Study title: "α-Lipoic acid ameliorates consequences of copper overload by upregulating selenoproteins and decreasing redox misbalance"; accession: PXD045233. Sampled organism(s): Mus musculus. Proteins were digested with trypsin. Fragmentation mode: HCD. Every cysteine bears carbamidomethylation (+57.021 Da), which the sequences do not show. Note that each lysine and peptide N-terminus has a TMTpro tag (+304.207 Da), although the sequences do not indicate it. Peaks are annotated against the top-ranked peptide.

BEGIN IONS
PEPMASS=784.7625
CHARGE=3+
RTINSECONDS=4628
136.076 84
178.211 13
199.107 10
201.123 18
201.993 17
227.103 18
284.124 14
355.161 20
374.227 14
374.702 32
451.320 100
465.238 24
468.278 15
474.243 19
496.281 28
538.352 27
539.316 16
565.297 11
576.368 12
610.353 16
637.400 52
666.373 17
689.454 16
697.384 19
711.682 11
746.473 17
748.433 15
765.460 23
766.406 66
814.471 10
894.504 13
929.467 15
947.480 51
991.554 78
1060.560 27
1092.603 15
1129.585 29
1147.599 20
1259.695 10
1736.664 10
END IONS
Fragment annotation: 451.320 -> y1; 637.400 -> y2; 765.460 -> y3; 894.504 -> y4; 991.554 -> y5; 496.281 -> y5^2; 1092.603 -> y6; 468.278 -> b1; 539.316 -> b2; 610.353 -> b3; 697.384 -> b4; 947.480 -> b6; 1060.560 -> b7; 1147.599 -> b8; 748.433 -> y3-NH3; 766.406 -> b5-H2O; 929.467 -> b6-H2O; 1129.585 -> b8-H2O; 199.107 -> int(TP); 201.123 -> int(LS); 227.103 -> int(PE); 355.161 -> int(PEQ); 136.076 -> imm. Y
Leading candidate: YAASSYLSLTPEQWK
Assignment confidence: 99%
Chemical formula: C97[13C]14H168N20[15N]4O31
Calculated monoisotopic mass: 2351.2658 Da
Intensity explained: 73%
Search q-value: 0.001
Organism: Mus musculus